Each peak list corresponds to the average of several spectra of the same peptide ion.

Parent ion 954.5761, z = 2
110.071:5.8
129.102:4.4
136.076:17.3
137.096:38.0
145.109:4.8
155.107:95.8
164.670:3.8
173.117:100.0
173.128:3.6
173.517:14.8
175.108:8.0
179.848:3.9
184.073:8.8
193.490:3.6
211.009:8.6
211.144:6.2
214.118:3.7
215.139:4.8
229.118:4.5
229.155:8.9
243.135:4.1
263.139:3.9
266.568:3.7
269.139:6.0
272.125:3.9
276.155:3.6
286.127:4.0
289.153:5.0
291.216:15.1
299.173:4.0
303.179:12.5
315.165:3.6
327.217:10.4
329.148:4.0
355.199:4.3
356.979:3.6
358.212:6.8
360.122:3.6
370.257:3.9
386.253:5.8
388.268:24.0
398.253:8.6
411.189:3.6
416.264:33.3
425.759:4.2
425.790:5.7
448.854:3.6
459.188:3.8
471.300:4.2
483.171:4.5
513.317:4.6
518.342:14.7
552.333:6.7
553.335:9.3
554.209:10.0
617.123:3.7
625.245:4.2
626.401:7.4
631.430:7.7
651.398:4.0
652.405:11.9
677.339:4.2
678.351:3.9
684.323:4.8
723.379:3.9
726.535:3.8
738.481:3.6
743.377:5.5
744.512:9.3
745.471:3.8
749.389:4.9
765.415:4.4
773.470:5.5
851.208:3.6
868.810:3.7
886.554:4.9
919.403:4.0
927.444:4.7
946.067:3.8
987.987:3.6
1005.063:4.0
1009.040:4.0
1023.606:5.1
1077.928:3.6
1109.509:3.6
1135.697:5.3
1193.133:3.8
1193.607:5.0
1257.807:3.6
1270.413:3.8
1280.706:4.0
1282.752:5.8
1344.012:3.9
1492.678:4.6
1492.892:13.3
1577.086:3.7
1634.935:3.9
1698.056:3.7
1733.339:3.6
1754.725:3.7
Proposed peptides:
- (itraq4)-ASLPIFIYDILLNK(itraq4) - 99%
Modified residues: an iTRAQ 4-plex tag on the N-terminus and an iTRAQ 4-plex tag on K14
Formula: C87[13C]6H150N18[15N]2O22
Calculated mass: 1907.1376 Da
Matched intensity: 27%
Bonds covered: 10 of 13
Stretches of unproven order: A1-S2, Y8-D9, L12-N13
Ion assignments: 136.076: immonium Y, 145.109: intact tag, 291.216: y1, 303.179: b2, 358.212: internal PIF, 388.268: a3, 398.253: b3-18, 416.264: b3, 471.300: internal LPIF, 513.317: b4, 518.342: y3, 626.401: b5, 631.430: y4, 744.512: y5, 745.471: a6, 749.389: internal PIFIYD, 773.470: b6, 886.554: b7, 946.067: precursor-17(2+), 1135.697: y8, 1282.752: y9, 1492.892: y11

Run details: The sample is from Plasmodium falciparum. Fragmentation type: HCD.